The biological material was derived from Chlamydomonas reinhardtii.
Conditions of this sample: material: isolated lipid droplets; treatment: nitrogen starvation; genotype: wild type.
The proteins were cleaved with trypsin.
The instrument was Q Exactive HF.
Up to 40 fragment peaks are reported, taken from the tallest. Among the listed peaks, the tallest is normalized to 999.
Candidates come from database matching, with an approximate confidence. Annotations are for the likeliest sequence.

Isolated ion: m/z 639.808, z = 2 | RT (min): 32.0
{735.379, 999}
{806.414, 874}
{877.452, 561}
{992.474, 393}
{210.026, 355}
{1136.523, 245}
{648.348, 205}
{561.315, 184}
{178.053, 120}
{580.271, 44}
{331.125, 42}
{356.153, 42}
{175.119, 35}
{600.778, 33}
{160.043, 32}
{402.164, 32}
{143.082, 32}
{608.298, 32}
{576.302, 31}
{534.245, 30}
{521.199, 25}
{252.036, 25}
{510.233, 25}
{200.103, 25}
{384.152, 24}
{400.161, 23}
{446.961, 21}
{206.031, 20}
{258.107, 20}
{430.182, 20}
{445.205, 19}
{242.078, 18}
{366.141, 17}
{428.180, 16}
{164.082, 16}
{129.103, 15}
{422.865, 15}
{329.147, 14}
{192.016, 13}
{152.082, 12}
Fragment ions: 175.119: y1, 561.315: y5, 648.348: y6, 735.379: y7, 806.414: y8, 877.452: y9, 992.474: y10, 1136.523: y12, 143.082: b2, 200.103: b3, 402.164: b5, 384.152: b5-H2O, 258.107: internal-DAA, 331.125: internal-AGSD
Suggested sequence: AAGSDAASSPAFAR (0.99)
Mods: none | Molecular formula: C53H83N17O20 | Theoretical neutral mass: 1277.6000 Da | Bond coverage: 9 of 13 | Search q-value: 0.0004 | From protein: Uncharacterized protein (CHLRE_18g750047v5, A0A2K3CNK7) | Residues: 850-863 | Neutral mass: 1277.601 Da | Stretches of unproven order: P10-A13